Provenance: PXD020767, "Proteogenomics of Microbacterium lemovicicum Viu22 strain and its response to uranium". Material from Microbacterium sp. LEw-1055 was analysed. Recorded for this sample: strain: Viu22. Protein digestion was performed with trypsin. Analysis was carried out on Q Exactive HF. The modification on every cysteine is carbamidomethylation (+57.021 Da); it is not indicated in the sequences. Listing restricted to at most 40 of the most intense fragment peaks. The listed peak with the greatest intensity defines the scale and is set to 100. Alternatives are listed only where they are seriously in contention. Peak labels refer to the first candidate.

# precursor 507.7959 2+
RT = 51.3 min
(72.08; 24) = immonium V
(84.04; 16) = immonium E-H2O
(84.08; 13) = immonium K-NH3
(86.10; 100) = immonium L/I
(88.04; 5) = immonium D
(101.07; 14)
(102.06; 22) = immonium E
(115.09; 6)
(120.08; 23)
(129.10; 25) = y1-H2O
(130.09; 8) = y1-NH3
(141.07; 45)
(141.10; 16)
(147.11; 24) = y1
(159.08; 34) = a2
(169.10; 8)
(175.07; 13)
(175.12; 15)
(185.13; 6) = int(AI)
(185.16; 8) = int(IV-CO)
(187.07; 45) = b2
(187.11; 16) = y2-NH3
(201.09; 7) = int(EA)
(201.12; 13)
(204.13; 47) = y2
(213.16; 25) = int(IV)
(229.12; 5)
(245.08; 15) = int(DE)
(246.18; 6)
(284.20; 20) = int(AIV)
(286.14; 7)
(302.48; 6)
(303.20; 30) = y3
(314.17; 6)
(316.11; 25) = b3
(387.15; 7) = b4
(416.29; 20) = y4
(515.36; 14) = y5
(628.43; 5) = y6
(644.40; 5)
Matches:
  ADEAIVIVGK | high, 98%
Modifications: none
Elemental formula: C45H79N11O15
Calculated mass: 1013.5757 Da
Explained intensity: 75%
Measured neutral mass: 1013.577 Da
Order taken from the database: A1-D2